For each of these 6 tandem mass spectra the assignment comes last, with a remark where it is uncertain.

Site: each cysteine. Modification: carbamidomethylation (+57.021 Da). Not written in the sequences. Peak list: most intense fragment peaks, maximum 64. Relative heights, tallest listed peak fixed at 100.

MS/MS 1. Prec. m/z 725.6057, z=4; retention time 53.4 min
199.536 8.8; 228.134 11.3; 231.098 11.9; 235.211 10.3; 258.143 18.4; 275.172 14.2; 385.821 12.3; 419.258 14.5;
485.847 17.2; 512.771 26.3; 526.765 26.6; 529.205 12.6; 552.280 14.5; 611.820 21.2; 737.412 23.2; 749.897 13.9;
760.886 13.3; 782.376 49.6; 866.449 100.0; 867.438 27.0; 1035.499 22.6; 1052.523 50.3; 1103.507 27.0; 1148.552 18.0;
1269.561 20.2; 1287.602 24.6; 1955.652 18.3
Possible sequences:
1. QRPGQGLEWIGYINPSTGYTEYNQK (confidence 0.90)
Modifications: none
Elemental formula: C130H191N35O41
Intensity explained: 72%
Stretches of unproven order: Q1-L7, I10-G11, Y12-I13, P15-S16, T17-Y19, T20-E21, Y22-N23, Q24-K25
Peak annotations:
- 228.13: internal IN
- 231.10: internal TE
- 258.14: y2-NH3
- 275.17: y2
- 526.77: b9++
- 552.28: y4
- 611.82: b11++
- 737.41: b7
- 749.90: b13++
- 782.38: y6
- 866.45: b8
- 1035.50: b9-NH3
- 1052.52: b9
- 1103.51: y9
- 1269.56: y11-H2O
- 1287.60: y11

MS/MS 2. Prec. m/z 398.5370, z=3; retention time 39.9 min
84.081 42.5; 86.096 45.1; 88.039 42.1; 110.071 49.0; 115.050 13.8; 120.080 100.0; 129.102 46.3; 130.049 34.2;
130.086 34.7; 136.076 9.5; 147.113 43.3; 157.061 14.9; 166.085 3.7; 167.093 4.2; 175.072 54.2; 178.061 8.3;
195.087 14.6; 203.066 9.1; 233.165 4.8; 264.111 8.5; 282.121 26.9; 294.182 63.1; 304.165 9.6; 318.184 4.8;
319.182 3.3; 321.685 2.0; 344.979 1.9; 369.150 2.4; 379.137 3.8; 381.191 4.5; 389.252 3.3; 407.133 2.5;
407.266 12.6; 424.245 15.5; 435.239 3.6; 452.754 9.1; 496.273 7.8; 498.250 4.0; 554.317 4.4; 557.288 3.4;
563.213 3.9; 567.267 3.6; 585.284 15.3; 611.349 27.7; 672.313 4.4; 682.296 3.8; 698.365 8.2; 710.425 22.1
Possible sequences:
1. DSSGHVGFIFK (confidence 0.99)
Modifications: none
Elemental formula: C55H80N14O16
Intensity explained: 82%
Protein's organism: Mus musculus
Stretches of unproven order: D1-S2, G7-F8
Peak annotations:
- 84.08: imm K-NH3
- 86.10: imm L/I
- 88.04: a1
- 110.07: imm H
- 120.08: imm F
- 129.10: y1-H2O
- 130.09: y1-NH3
- 147.11: y1
- 167.09: internal GH-CO
- 175.07: a2
- 195.09: internal GH
- 203.07: b2
- 264.11: internal SGH-H2O
- 282.12: internal SGH
- 294.18: y2
- 304.17: internal VGF
- 318.18: internal GFI
- 369.15: internal SSGH
- 381.19: internal SGHV
- 389.25: y3-H2O
- 407.27: y3
- 424.25: y7++
- 452.75: y8++
- 496.27: y9++
- 611.35: y5
- 710.43: y6

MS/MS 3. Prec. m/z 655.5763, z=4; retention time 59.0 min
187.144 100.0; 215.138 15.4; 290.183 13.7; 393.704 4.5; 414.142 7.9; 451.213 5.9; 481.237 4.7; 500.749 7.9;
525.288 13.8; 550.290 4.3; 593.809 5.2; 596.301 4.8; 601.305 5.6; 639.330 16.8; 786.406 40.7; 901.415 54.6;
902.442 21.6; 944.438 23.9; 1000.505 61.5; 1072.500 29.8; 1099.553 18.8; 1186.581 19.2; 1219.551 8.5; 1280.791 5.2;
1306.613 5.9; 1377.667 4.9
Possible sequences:
1. TILDDLRTDDQFSVVDFNHNVR (confidence 0.90)
Modifications: none
Elemental formula: C113H175N33O39
Intensity explained: 73%
Protein's organism: Mus musculus
Stretches of unproven order: T1-I2, L3-F12, H19-R22
Peak annotations:
- 187.14: a2
- 215.14: b2
- 393.70: y6++
- 451.21: y7++
- 500.75: y8++
- 525.29: y4
- 550.29: y9++
- 593.81: y10++
- 639.33: y5
- 786.41: y6
- 901.42: y7
- 1000.51: y8
- 1099.55: y9
- 1186.58: y10

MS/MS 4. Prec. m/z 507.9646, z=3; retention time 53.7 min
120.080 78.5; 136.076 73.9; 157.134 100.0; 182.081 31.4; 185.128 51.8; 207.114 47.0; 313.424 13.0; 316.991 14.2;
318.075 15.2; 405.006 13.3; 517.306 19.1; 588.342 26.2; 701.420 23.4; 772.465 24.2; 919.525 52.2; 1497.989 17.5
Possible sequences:
1. ALLAYAFALAGNKAK (confidence 0.90)
Modifications: none
Elemental formula: C72H116N18O18
Intensity explained: 75%
Protein's organism: Mus musculus
Stretches of unproven order: A1-L2, L3-A6, G11-K15
Peak annotations:
- 120.08: imm F
- 136.08: imm Y
- 157.13: a2
- 185.13: b2
- 517.31: y5
- 588.34: y6
- 701.42: y7
- 772.47: y8
- 919.53: y9

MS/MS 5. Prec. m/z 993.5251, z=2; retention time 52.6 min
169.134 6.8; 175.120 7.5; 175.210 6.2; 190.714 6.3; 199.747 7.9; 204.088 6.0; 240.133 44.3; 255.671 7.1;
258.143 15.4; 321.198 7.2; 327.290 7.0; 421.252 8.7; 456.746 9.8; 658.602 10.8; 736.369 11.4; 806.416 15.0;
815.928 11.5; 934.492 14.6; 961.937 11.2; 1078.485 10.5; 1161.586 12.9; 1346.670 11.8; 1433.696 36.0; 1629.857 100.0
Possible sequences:
1. GSLVPVSNANLQAAQDFVR (confidence 0.99)
Modifications: none
Elemental formula: C86H140N26O28
Intensity explained: 69%
Protein's organism: Mus musculus
Stretches of unproven order: G1-L3, P5-V6, N8-A9, N10-L11, A13-D16, F17-V18
Peak annotations:
- 175.12: y1
- 240.13: b3-H2O
- 258.14: b3
- 421.25: y3
- 806.42: y7
- 934.49: y8
- 1161.59: y10
- 1346.67: y12
- 1433.70: y13
- 1629.86: y15

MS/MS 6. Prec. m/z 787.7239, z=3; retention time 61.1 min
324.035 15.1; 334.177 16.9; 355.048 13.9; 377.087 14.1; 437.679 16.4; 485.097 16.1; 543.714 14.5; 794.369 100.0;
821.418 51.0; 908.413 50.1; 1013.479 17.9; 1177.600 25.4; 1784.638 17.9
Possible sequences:
1. (pyro)-QKPGQGLEWIGYINPYNDGTK (confidence 0.60)
Peak annotations:
- 334.18: internal IGY
- 794.37: y7
- 821.42: b8
- 908.41: y8
- 1177.60: b11

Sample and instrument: This sample is of Mus musculus origin. The peptides come from proteins digested with trypsin. Acquired on Q Exactive.